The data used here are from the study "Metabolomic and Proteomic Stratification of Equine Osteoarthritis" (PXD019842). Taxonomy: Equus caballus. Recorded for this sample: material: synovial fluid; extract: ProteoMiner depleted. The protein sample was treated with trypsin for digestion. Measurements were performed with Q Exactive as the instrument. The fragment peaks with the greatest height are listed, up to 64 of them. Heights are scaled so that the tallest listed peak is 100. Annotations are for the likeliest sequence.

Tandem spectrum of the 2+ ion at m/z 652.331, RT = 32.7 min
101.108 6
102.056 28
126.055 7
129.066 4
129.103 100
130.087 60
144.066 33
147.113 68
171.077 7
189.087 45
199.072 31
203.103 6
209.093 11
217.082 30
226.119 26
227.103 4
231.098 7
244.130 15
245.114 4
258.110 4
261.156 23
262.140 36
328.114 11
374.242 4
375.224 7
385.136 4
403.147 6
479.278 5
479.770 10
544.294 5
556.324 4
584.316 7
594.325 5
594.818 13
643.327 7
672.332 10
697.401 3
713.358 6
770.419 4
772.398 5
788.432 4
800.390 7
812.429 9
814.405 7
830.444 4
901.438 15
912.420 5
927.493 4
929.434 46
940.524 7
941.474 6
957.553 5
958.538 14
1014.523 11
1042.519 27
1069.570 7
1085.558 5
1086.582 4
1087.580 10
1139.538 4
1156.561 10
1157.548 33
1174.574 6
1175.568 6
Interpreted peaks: {"147.113": "y1", "262.140": "y2", "375.224": "y3", "788.432": "y6", "958.538": "y8", "479.770": "y8(2+)", "1087.580": "y9", "544.294": "y9(2+)", "594.818": "y10(2+)", "217.082": "b2", "403.147": "b4", "672.332": "b6", "800.390": "b7", "929.434": "b8", "1042.519": "b9", "1157.548": "b10", "129.103": "y1-H2O", "130.087": "y1-NH3", "244.130": "y2-H2O", "245.114": "y2-NH3", "770.419": "y6-H2O", "940.524": "y8-H2O", "1069.570": "y9-H2O", "199.072": "b2-H2O", "328.114": "b3-H2O", "385.136": "b4-H2O", "1139.538": "b10-H2O", "189.087": "a2", "772.398": "a7", "901.438": "a8", "1014.523": "a9", "643.327": "precursor-H2O(2+)", "203.103": "int TE-CO", "231.098": "int TE", "258.110": "int QE", "101.108": "imm K", "102.056": "imm E"}
Assignment: DTEGLRQELN[+0.9840]K
ID confidence: near certain, 99%
Chemical formula: C53H90N16O22; Theoretical neutral mass: 1302.6416 Da; Share of listed intensity explained: 76%; Backbone bonds with an ion: 10 of 10; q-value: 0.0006